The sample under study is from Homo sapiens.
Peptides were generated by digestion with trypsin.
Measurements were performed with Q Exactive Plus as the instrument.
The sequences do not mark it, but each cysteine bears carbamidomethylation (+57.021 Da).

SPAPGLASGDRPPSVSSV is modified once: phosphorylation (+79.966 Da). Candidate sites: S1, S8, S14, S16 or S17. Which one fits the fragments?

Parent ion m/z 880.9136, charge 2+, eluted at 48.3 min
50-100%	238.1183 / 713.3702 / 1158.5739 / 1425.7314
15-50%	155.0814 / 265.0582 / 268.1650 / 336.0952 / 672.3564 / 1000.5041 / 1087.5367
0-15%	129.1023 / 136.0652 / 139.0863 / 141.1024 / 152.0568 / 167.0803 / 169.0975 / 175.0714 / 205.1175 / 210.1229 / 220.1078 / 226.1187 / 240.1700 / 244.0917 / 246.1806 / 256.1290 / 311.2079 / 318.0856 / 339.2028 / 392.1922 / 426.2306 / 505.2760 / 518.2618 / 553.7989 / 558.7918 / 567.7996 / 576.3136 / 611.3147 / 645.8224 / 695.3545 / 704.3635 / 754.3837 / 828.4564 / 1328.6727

Ion evidence (y15²⁺ at 713.3702, y12 at 1158.5739 and y15 at 1425.7314) fits S1, not S8. S1, not S14, is consistent with y15²⁺ at 713.3702, y12 at 1158.5739 and y15 at 1425.7314. S1, not S16, is consistent with y15²⁺ at 713.3702, y12 at 1158.5739 and y15 at 1425.7314. The modified site is S1, giving S[+79.9663]PAPGLASGDRPPSVSSV.

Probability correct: 99%
Peak annotations:
m/z 1425.7314: y15
m/z 238.1183: b3-H3PO4
m/z 713.3702: y15²⁺
m/z 1158.5739: y12
m/z 1087.5367: y11
m/z 336.0952: b3
m/z 1000.5041: y10
m/z 268.1650: PGL internal
m/z 265.0582: b2
m/z 672.3564: y7
m/z 155.0814: PG internal
m/z 828.4564: y8
m/z 1328.6727: y14
m/z 339.2028: APGL internal
m/z 704.3635: y15-H2O²⁺
m/z 576.3136: b7-H3PO4
m/z 167.0803: b2-H3PO4
m/z 505.2760: b6-H3PO4
m/z 175.0714: SS internal
m/z 226.1187: APG internal
m/z 205.1175: y2
m/z 392.1922: b5-H3PO4
m/z 318.0856: b3-H2O
m/z 169.0975: PA internal
m/z 141.1024: PA-CO internal